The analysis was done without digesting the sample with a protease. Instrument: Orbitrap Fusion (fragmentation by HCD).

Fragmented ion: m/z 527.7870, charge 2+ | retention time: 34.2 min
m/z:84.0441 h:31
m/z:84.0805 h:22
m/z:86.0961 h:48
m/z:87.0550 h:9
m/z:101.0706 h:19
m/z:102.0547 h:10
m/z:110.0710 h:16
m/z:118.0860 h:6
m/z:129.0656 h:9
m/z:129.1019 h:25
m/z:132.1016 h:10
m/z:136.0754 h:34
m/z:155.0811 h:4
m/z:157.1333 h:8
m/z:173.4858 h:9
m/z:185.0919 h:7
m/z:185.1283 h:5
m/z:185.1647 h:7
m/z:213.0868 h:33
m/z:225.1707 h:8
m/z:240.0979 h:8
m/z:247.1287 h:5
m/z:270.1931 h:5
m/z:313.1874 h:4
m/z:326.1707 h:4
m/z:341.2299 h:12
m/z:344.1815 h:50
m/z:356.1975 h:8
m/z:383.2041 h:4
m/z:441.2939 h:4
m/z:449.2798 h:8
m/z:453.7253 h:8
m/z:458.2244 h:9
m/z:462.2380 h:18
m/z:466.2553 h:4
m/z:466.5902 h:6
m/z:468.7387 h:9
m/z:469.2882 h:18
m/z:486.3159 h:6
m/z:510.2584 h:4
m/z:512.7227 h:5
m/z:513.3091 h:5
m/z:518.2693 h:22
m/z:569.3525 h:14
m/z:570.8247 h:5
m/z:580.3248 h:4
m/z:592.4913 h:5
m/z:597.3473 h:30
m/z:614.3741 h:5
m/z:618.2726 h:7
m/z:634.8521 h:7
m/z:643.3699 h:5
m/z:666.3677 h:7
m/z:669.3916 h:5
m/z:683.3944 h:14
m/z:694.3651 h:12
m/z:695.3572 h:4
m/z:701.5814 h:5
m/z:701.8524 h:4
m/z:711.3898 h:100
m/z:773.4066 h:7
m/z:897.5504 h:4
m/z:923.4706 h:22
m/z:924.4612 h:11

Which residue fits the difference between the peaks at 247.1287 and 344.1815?
Gap: 97.0528 | Match: proline (P) | Residue mass: 97.0528

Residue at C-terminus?
Residue: leucine or isoleucine (L/I).

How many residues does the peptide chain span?
The peptide has 9 residues.

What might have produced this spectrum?
RLAQQNPDL (almost certain)

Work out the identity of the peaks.
m/z 84.04: imm. Q-NH3
m/z 86.10: imm. L/I
m/z 87.06: imm. N
m/z 101.07: imm. Q
m/z 132.10: y1
m/z 157.13: internal LA-CO
m/z 185.09: internal PD-CO
m/z 185.13: internal LA
m/z 213.09: internal PD
m/z 247.13: y2
m/z 270.19: b2
m/z 313.19: internal LAQ
m/z 326.17: y3-H2O
m/z 341.23: b3
m/z 344.18: y3
m/z 356.20: b6^2
m/z 441.29: a4
m/z 453.73: b8-NH3^2
m/z 458.22: y4
m/z 462.24: b8^2
m/z 469.29: b4
m/z 569.35: a5
m/z 580.32: b5-NH3
m/z 597.35: b5
m/z 683.39: a6
m/z 694.37: b6-NH3
m/z 711.39: b6
m/z 923.47: b8